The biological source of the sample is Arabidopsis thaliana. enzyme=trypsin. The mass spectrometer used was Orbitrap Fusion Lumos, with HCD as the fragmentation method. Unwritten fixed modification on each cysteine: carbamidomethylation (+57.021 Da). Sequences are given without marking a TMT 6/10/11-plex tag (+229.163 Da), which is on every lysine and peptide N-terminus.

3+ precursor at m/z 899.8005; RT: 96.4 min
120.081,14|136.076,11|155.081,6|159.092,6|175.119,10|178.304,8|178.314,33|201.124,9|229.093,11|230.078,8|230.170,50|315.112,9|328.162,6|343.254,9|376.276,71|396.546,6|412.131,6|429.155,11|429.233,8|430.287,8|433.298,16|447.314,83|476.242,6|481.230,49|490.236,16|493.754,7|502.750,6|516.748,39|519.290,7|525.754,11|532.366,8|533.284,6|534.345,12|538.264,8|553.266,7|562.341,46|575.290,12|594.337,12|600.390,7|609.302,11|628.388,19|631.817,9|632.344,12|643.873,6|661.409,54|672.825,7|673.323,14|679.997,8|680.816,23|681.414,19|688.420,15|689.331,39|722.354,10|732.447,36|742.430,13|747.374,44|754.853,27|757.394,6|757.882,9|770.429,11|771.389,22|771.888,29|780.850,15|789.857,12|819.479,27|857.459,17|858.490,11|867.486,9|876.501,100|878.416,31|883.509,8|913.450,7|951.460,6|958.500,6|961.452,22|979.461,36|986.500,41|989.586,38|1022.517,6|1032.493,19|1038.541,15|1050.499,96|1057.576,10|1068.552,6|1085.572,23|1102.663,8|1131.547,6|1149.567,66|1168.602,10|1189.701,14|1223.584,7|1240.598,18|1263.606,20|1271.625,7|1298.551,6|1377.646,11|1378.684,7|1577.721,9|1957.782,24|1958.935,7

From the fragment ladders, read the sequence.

Charge 3+ and m/z 899.8005 put the neutral mass of the precursor at 2696.380 Da.

In the y series, reading runs from the C-terminus and begins at water plus a proton (19.018):
y1 376.276: +357.258 = K(+229.16)
y2 447.314: +71.038 = A
y3 562.341: +115.027 = D
y4 661.409: +99.068 = V
y5 732.447: +71.038 = A
y6 819.479: +87.032 = S
y7 876.501: +57.022 = G
y8 989.586: +113.085 = L/I
y9 1102.663: +113.077 = L/I
y10 1189.701: +87.038 = S
What remains between the final y ion and the whole peptide (MH+)? 1507.69 = an unresolved gap

Reading from the N-terminal end, the b series starts at a proton (1.007):
b1 343.254: +342.247 = L/I with the terminal +229.16
b2 430.287: +87.033 = S
b4 632.344: +202.057 = a gap consistent with D + S
b5 747.374: +115.030 = D
b6 878.416: +131.042 = M
b7 979.461: +101.045 = T
b8 1050.499: +71.038 = A
b9 1149.567: +99.068 = V
b10 1263.606: +114.039 = N
b11 1377.646: +114.040 = N

The complement of y 1189.701 lies 131.05 from b 1377.646: M

Together the steps give LS(202.057 Da)DMTAVNNMSLLGSAVDAK, with each open stretch written as its mass. Mass does not tell L from I, so L stands for either.

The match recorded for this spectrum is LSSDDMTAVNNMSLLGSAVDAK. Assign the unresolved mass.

The gap of 202.057 is SD, calculated 202.059.
Its calculated mass is 2696.377 Da, and the precursor gives 2696.380.

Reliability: 99%
Fragment assignments: 201.124 = internal-SL, 229.093 = internal-NN, 230.170 = tag ion, 328.162 = internal-VNN, 343.254 = b1, 376.276 = y1, 430.287 = b2, 447.314 = y2, 562.341 = y3, 632.344 = b4, 661.409 = y4, 732.447 = y5, 747.374 = b5, 819.479 = y6, 858.490 = y7-18, 876.501 = y7, 878.416 = b6, 961.452 = b7-18, 979.461 = b7, 989.586 = y8, 1032.493 = b8-18, 1050.499 = b8, 1102.663 = y9, 1131.547 = b9-18, 1149.567 = b9, 1189.701 = y10, 1263.606 = b10, 1377.646 = b11, 1577.721 = b13-18
Apparently also in the isolation window: DLGINDEVM(+15.99)LLSDGNGEFTGK/3 at m/z 900.13, with 433.298 = y2, 534.345 = y3, 628.388 = b4, 681.414 = y4, 742.430 = b5, 857.459 = b6, 986.500 = b7, 1038.541 = y8, 1085.572 = b8, 1240.598 = y10